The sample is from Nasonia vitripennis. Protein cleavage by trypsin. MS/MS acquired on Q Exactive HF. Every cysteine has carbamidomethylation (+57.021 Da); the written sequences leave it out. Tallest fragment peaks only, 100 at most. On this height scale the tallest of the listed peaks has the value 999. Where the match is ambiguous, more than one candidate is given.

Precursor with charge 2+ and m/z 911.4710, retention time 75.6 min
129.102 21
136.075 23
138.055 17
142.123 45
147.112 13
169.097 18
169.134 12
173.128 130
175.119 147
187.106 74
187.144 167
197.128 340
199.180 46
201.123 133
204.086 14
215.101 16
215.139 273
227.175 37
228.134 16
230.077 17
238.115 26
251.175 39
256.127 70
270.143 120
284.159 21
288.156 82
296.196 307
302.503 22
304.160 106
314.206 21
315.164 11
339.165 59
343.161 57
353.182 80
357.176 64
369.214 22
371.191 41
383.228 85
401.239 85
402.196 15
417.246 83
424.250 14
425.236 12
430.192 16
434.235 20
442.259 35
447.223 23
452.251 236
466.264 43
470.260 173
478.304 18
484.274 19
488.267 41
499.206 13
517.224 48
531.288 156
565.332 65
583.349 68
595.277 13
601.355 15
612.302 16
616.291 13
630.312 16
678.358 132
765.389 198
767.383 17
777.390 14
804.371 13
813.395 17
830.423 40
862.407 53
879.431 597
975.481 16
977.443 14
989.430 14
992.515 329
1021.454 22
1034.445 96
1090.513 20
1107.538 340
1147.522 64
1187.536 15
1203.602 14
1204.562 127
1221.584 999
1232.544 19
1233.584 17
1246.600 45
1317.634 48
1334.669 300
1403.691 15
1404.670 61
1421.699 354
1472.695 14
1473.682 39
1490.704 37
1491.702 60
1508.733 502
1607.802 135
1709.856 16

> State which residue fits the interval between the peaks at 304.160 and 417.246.
Observed 113.086, residue mass 113.084, matched to leucine or isoleucine (L/I).

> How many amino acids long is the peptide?
Number of residues: 16.

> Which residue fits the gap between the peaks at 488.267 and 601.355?
Gap: 113.088 | Match: leucine or isoleucine (L/I) | Residue mass: 113.084

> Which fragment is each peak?
169.097 is VS-H2O internal, 173.128 is TV-CO internal, 175.119 is y1, 187.106 is VS internal, 187.144 is a2, 197.128 is b2-H2O, 201.123 is TV internal, 215.139 is b2, 228.134 is IN internal, 230.077 is ND internal, 270.143 is TVS-H2O internal, 288.156 is TVS internal, 296.196 is b3-H2O, 304.160 is y2, 314.206 is b3, 315.164 is SIN internal, 339.165 is NLE-H2O internal, 343.161 is IND internal, 357.176 is NLE internal, 383.228 is b4-H2O, 401.239 is b4, 402.196 is SSIN internal, 417.246 is y3, 430.192 is SIND internal, 470.260 is b5-H2O, 488.267 is b5, 531.288 is y4, 583.349 is b6-H2O, 601.355 is b6, 678.358 is y5, 765.389 is y6, 813.395 is b8-NH3, 830.423 is b8, 862.407 is y7-NH3, 879.431 is y7, 975.481 is y8-NH3, 992.515 is y8, 1090.513 is y9-NH3, 1107.538 is y9, 1204.562 is y10-NH3, 1221.584 is y10, 1317.634 is y11-NH3, 1334.669 is y11, 1403.691 is y12-H2O, 1404.670 is y12-NH3, 1421.699 is y12, 1491.702 is y13-NH3, 1508.733 is y13, 1607.802 is y14

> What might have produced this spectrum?
1. ITVSSINDINSFNLER [near certain]

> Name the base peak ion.
Peak at m/z 1221.584, assigned y10: the last 10 residues (NDINSFNLER), charge 1+.

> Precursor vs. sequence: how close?
Computed m/z 911.4707, giving +0.3 ppm error.